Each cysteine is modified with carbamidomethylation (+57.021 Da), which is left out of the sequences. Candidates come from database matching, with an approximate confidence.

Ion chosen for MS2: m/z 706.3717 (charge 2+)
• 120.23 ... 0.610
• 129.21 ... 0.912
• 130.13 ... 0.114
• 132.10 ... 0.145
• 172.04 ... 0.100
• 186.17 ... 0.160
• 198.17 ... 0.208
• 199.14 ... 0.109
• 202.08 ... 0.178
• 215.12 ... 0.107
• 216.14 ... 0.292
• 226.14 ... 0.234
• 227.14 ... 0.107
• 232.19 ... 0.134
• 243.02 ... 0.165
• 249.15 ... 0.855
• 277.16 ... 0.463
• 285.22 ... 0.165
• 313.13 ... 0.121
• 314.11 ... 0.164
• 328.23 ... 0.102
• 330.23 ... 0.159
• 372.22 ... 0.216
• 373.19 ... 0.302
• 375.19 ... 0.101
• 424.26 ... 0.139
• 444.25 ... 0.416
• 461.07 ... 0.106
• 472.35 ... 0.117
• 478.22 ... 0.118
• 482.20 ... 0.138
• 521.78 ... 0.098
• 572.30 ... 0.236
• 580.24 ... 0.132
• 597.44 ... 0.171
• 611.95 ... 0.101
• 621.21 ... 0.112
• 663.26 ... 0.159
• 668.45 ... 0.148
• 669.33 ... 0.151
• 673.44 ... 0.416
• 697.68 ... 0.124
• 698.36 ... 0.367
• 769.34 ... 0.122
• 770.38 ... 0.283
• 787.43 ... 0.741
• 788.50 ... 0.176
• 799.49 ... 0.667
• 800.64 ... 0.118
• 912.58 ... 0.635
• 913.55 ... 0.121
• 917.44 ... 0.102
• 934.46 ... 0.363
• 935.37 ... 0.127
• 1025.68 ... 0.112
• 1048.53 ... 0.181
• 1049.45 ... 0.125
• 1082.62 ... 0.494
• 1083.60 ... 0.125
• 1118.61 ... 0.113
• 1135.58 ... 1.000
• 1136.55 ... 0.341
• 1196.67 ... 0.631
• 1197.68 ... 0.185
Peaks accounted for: 198.17: b2-H2O, 216.14: b2, 313.13: b3-NH3, 330.23: b3, 472.35: a5, 597.44: y4, 697.68: p-H2O++, 698.36: y5, 799.49: y6, 800.64: y6 13C, 912.58: y7, 913.55: y7 13C, 1025.68: y8, 1082.62: y9, 1083.60: y9 13C, 1196.67: y10, 1197.68: y10 13C
Candidate: SKNGLLTTVCYR (99%)
Modifications: only the fixed ones
Molecular formula: C60H102N18O19S
Calculated monoisotopic mass: 1410.7289 Da
Precursor error: -0.1 ppm
Share of listed intensity explained: 29%
Taxon: Mycolicibacterium smegmatis
Order not shown by the fragments: S1-K2, V9-R12

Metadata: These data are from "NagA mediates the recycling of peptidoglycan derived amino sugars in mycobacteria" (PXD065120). Species of origin: Mycolicibacterium smegmatis. Recorded for this sample: material: whole cells; medium: Middlebrook 7H9; time: mid-exponential phase (OD600 0.8); genotype: wild type. The protease used was trypsin. Recorded on Orbitrap Fusion. Fragment masses are of low resolution, good to about 0.5 m/z.